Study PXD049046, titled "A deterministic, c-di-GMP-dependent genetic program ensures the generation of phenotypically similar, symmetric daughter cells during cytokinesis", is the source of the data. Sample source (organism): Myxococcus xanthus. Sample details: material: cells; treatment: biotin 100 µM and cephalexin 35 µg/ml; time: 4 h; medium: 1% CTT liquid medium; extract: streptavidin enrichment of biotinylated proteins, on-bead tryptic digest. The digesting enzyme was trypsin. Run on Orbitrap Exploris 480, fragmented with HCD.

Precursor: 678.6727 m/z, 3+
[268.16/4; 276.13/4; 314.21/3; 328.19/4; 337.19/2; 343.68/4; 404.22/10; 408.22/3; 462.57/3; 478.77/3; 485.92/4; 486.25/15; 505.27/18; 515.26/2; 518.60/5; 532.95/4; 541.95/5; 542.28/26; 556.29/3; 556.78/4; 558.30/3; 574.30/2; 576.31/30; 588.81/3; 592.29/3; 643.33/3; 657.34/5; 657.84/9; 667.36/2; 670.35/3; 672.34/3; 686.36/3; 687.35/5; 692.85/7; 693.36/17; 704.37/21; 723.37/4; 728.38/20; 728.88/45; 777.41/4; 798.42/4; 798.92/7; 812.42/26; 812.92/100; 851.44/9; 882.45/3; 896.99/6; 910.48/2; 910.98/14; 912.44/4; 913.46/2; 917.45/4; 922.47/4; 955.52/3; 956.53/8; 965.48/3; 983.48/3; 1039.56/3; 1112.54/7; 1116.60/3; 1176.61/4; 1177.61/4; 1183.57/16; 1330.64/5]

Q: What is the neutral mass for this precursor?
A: (m/z − 1.00728) × 3 = 2032.996 Da.

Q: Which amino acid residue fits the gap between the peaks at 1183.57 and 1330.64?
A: A residue mass of 147.07, that of phenylalanine (F), matches the observed gap of 147.07.

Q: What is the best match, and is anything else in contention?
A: SLLAMHAGTTEAFQATGATR
Posterior probability: 99%

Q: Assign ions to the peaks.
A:
* 314.21 = b3
* 343.68 = y7-H2O²⁺
* 404.22 = y4
* 505.27 = y5
* 556.78 = b11²⁺
* 558.30 = y6-H2O
* 576.31 = y6
* 592.29 = b12²⁺
* 686.36 = y7-H2O
* 687.35 = y7-NH3
* 704.37 = y7
* 851.44 = y8
* 882.45 = b9
* 917.45 = y18²⁺
* 922.47 = y9
* 965.48 = b10-H2O
* 1112.54 = b11
* 1183.57 = b12
* 1330.64 = b13

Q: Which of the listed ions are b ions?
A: b3, b9, b11, b12 and b13.

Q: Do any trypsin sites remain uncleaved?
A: No missed cleavages.

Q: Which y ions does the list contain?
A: y4, y5, y6, y7, y8, y9 and y18.